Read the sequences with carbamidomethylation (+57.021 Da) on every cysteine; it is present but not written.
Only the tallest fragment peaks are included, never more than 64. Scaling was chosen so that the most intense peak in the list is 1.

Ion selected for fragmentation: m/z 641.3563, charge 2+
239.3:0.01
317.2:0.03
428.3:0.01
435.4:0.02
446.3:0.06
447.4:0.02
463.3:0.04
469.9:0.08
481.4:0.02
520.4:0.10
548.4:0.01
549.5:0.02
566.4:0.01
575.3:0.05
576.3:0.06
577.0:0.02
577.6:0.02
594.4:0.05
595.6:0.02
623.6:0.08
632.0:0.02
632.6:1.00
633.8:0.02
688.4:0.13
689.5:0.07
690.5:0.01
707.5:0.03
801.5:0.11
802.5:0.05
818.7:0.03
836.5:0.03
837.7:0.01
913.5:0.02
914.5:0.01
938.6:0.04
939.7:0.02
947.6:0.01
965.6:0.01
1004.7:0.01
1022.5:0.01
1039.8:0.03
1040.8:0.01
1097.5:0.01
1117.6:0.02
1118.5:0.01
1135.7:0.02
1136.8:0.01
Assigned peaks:
317.2	y3
446.3	y4
575.3	y5
688.4	y6
801.5	y7
938.6	y8
469.9	y8^2
520.4	y9^2
577.0	y10^2
594.4	b5
707.5	b6
836.5	b7
965.6	b8
463.3	b4-H2O
576.3	b5-H2O
1117.6	b10-H2O
632.6	precursor-H2O^2
447.4	y4 isotope
802.5	y7 isotope
939.7	y8 isotope
1118.5	b10-H2O isotope
Peptide call: ELTHLIEEGIK
Match probability: 0.99
Other possibilities: none in contention
PTMs: none; Chemical formula: C57H96N14O19; Theoretical neutral mass: 1280.6976 Da; Mass error: +0.3 ppm; Explained intensity: 79%; Backbone bonds with an ion: 8 of 10; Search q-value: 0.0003; Order taken from the database: G9-K11

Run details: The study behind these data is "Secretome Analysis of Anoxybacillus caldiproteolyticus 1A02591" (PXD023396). The sample originates from Thermaerobacillus caldiproteolyticus. The sample: strain: 1A02591; material: culture supernatant (secretome); medium: casein medium (0.3% casein, 0.2% yeast extract, artificial seawater, pH 7.5); time: 12 h growth at 55°C; extract: TCA/acetone precipitated proteins, trypsin digest; genome: JAEILW000000000. Digestion: trypsin. The instrument was LTQ Orbitrap Elite, and the fragmentation method was CID. Low-resolution MS/MS; allow 0.5 m/z on fragment masses.